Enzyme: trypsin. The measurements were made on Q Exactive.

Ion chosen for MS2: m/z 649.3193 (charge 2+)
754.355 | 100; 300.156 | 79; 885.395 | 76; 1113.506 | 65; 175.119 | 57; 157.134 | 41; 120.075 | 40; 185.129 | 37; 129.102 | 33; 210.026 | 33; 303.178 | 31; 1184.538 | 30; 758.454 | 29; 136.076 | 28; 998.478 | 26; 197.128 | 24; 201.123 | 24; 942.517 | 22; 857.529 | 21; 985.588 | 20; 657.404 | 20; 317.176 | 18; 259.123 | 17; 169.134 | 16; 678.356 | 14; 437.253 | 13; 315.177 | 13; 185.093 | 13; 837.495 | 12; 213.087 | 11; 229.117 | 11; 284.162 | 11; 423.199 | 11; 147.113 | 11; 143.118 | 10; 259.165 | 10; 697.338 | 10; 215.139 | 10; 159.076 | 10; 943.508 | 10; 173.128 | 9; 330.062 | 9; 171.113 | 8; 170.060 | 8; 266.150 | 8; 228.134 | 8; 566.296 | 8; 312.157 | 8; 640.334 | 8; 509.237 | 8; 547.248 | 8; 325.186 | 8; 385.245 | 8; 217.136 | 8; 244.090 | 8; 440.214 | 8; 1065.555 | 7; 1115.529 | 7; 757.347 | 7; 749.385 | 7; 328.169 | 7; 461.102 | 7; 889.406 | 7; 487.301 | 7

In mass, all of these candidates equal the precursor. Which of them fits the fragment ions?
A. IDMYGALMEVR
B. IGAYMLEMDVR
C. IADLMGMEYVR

Candidate C, IADLMGMEYVR. The number of matched b and y ions is 3 for A, 3 for B and 11 for C.

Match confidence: 99%
Peaks accounted for: y6 at 754.355, b3 at 300.156, y7 at 885.395, y9 at 1113.506, y1 at 175.119, a2 at 157.134, b2 at 185.129, y10 at 1184.538, imm. Y at 136.076, y8 at 998.478, DL-28 internal at 201.123, y3 at 437.253, DL internal at 229.117, y5 at 697.338, y4 at 566.296